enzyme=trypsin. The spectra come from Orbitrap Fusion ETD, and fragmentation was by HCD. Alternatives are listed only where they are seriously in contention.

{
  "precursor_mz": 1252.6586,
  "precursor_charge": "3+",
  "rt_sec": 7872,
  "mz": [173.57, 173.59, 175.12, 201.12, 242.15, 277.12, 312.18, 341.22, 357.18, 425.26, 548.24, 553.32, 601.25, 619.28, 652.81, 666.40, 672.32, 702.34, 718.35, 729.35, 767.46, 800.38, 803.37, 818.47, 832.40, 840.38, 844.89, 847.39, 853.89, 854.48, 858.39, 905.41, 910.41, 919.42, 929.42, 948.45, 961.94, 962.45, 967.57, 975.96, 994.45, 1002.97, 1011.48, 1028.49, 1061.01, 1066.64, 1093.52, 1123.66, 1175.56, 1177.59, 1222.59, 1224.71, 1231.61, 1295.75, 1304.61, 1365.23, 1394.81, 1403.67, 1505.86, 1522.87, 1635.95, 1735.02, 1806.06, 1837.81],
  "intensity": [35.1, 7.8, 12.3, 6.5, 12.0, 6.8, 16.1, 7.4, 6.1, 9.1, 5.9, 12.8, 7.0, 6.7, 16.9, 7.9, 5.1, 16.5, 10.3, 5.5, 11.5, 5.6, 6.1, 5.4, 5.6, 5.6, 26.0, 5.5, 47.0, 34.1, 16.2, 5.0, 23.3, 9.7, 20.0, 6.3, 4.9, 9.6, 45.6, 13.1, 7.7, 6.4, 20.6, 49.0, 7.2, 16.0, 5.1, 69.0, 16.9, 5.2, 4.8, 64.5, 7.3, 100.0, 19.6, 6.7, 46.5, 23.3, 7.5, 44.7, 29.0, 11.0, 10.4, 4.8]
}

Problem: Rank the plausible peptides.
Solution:
1) DLQEDKEAVFEVSDTMIAVLQVATGVISTLQIHR - near certain

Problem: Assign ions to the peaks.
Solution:
m/z 175.12: y1
m/z 201.12: a2
m/z 242.15: int. LQ
m/z 277.12: int. FE
m/z 312.18: y2
m/z 341.22: int. VLQ
m/z 357.18: b3
m/z 425.26: y3
m/z 553.32: y4
m/z 601.25: b5
m/z 652.81: b11^2+
m/z 666.40: y5
m/z 702.34: b12^2+
m/z 729.35: b6
m/z 767.46: y6
m/z 803.37: b14^2+
m/z 818.47: y15^2+
m/z 840.38: b7-18
m/z 844.89: b15-18^2+
m/z 853.89: b15^2+
m/z 854.48: y7
m/z 858.39: b7
m/z 910.41: b16-18^2+
m/z 919.42: b16^2+
m/z 929.42: b8
m/z 967.57: y8
m/z 975.96: b17^2+
m/z 1002.97: b18-17^2+
m/z 1011.48: b18^2+
m/z 1028.49: b9
m/z 1061.01: b19^2+
m/z 1066.64: y9
m/z 1123.66: y10
m/z 1175.56: b10
m/z 1222.59: b22-17^2+
m/z 1224.71: y11
m/z 1295.75: y12
m/z 1304.61: b11
m/z 1394.81: y13
m/z 1403.67: b12
m/z 1505.86: y14-17
m/z 1522.87: y14
m/z 1635.95: y15
m/z 1735.02: y16
m/z 1806.06: y17
m/z 1837.81: b16

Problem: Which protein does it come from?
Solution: Argininosuccinate lyase (Asl, Q91YI0), residues 324 to 357.

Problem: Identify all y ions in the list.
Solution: y1, y2, y3, y4, y5, y6, y7, y8, y9, y10, y11, y12, y13, y14, y15, y16 and y17.

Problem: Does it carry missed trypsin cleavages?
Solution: Cleavage was missed after K6, for a total of 1.

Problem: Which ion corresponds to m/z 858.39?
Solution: m/z 858.39 = b7; the first 7 residues (DLQEDKE), charge 1+.